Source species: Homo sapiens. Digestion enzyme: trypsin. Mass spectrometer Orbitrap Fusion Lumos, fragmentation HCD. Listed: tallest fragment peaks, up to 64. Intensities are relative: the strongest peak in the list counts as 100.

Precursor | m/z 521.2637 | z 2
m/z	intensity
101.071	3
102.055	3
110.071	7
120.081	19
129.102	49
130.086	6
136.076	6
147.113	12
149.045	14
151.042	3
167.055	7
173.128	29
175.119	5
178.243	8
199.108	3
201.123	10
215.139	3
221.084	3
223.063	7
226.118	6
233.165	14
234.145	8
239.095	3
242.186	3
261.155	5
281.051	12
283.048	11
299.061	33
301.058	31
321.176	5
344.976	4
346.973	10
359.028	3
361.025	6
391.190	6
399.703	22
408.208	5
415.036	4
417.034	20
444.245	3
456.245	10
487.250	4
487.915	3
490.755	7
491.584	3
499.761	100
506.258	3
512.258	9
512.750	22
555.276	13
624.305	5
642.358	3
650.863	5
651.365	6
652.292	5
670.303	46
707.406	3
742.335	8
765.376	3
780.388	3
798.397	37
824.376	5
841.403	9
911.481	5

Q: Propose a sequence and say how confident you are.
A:
1. (carb)-SLKDFSSSK	85%

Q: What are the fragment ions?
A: imm(F) 120.081, y1-H2O 129.102, y1-NH3 130.086, y1 147.113, b2-H2O 226.118, y2 234.145, y3 321.176, y7^2 399.703, y4 408.208, y8^2 456.245, b4 487.250, prec-H2O^2 512.258, prec-NH3^2 512.750, y5 555.276, y6-H2O 652.292, y6 670.303, y7-H2O 780.388, y7 798.397, y8 911.481

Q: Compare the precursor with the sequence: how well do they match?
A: Calculation gives m/z 521.2642, hence an error of -1.0 ppm.

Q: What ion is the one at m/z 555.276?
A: The peak at m/z 555.276 comes from y5, that is, the last 5 residues (FSSSK), charge 1+.